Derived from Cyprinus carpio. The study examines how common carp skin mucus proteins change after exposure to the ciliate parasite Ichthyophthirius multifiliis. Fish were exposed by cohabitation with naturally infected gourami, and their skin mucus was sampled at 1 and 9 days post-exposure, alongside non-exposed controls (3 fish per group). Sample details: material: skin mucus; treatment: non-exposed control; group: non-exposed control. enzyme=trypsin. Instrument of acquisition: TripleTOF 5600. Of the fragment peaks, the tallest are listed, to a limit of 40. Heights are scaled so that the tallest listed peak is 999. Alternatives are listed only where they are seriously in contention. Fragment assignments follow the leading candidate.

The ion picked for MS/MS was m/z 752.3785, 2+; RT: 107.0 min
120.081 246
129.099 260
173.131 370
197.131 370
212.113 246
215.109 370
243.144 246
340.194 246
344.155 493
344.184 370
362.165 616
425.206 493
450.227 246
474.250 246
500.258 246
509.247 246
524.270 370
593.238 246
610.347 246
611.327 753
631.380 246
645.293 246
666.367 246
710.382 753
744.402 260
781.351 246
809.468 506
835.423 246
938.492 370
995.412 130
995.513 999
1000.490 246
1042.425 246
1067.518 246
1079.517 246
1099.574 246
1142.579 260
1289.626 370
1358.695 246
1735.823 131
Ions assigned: 120.081 [F immonium]; 344.155 [b3-H2O]; 362.165 [b3]; 710.382 [y6]; 938.492 [y8]; 995.513 [y9]; 1142.579 [y10]
Hits:
  [Acetyl]-ATFFGEVVSVYSR, 0.90
Modifications: acetylation on the N-terminus | Chemical formula: C70H102N16O21 | Calculated monoisotopic mass: 1502.7405 Da | Intensity explained: 28% | Backbone bonds with an ion: 4 of 12 | Precursor neutral mass: 1502.742 Da